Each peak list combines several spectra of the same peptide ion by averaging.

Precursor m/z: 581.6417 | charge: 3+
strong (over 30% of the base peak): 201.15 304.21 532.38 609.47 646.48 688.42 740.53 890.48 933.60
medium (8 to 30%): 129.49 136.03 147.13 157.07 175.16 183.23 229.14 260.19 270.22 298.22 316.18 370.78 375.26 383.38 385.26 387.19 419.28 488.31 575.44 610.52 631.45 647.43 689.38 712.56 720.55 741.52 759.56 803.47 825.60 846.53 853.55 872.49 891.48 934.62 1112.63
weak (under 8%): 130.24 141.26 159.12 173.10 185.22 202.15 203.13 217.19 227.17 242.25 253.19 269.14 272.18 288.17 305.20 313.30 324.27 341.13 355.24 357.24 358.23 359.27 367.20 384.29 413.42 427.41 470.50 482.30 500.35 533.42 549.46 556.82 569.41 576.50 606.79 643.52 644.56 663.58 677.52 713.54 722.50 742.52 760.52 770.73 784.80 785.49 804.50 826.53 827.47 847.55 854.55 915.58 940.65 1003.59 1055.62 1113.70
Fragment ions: [(157.07, "y1-H2O"), (175.16, "y1"), (242.25, "a2"), (253.19, "b2-NH3"), (270.22, "b2"), (304.21, "y2"), (316.18, "y5++"), (370.78, "b6++"), (383.38, "b3"), (419.28, "y3"), (427.41, "b7++"), (532.38, "y4"), (533.42, "y4 isotope"), (556.82, "b10++"), (609.47, "b5"), (610.52, "b5 isotope"), (631.45, "y5"), (688.42, "y6"), (689.38, "y6 isotope"), (720.55, "b13++"), (722.50, "b6-H2O"), (740.53, "b6"), (741.52, "b6 isotope"), (803.47, "y7"), (804.50, "y7 isotope"), (853.55, "b7"), (854.55, "b7 isotope"), (872.49, "y8-H2O"), (890.48, "y8"), (891.48, "y8 isotope"), (940.65, "b8"), (1003.59, "y9"), (1055.62, "b9"), (1112.63, "b10"), (1113.70, "b10 isotope")]
Candidate: IRIPEMISDGVLDER
P(correct): 99%
Not ruled out: n/a
Mods: none
Molecular formula: C74H127N21O25S
Theoretical neutral mass: 1741.9033 Da
Intensity explained: 51%
Backbone bonds with an ion: 12 of 14
Stretches of unproven order: I1-R2, P4-E5

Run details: Sampled organism(s): Zea mays. The method of fragmentation was HCD. Expect fragment mass errors of up to 0.5 m/z.